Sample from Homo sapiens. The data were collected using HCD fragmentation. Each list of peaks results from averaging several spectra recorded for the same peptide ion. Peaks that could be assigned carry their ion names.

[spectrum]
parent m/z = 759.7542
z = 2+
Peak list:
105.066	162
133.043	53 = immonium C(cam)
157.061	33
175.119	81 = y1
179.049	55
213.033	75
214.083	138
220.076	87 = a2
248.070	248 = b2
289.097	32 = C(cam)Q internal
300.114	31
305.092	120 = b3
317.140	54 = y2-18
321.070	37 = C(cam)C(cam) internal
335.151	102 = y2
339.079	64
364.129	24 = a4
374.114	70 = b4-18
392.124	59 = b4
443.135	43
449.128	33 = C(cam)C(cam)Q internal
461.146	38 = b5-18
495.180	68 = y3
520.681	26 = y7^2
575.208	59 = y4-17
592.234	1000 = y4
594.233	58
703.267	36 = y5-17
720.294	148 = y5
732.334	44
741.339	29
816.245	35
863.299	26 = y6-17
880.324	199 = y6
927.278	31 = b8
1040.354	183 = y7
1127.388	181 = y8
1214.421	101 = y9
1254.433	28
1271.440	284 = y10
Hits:
#1 SC(cam)GSSC(cam)C(cam)QPC(cam)C(cam)R [99%]
Modified residues: carbamidomethylation on C2, carbamidomethylation on C6, carbamidomethylation on C7, carbamidomethylation on C10 and carbamidomethylation on C11
Cleavages seen: 10 of 11
Residues whose order the peaks leave open: S1-C2